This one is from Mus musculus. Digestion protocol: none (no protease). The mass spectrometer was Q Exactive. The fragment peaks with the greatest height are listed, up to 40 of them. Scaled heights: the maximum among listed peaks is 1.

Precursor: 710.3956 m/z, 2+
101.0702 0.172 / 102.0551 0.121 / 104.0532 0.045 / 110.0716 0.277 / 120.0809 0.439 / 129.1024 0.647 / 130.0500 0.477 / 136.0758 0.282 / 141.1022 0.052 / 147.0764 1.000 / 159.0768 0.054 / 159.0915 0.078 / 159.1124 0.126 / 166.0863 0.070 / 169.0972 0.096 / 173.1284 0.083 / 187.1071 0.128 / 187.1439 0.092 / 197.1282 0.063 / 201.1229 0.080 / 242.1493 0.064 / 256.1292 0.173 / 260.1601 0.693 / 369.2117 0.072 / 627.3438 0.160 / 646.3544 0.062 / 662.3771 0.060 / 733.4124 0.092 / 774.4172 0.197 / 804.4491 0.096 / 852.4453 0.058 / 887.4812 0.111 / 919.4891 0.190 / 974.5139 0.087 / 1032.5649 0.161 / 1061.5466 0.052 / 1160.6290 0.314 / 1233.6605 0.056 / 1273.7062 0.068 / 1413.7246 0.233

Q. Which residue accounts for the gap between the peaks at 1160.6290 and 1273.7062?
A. The gap amounts to 113.0772; the matching residue is leucine or isoleucine (L/I) at residue mass 113.0841.

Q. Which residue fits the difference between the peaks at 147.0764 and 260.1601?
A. Peak-to-peak difference 113.0837; matches leucine or isoleucine (L/I), residue mass 113.0841.

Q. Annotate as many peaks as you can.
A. {"y1 +Q": 147.0764, "y2 +I": 260.1601, "y11": 1233.6605, "b2 +VS": 187.1071, "b6": 662.3771, "b7 +A": 733.4124, "b8 +A": 804.4491, "b9 +D": 919.4891, "b10 +L": 1032.5649, "b11 +Q": 1160.6290, "b12 +I": 1273.7062, "y1-NH3": 130.0500, "y2-H2O": 242.1493, "b2-H2O": 169.0972, "b3-H2O": 256.1292, "b4-H2O": 369.2117, "a2": 159.1124, "internal-SI-CO": 173.1284, "internal-SI": 201.1229, "Q immonium": 101.0702, "F immonium": 120.0809}

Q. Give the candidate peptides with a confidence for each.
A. VSSIFKAADLQIQ
Match confidence: 0.99

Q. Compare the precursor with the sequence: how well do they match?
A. With a calculated m/z of 710.3957, the error comes to -0.2 ppm.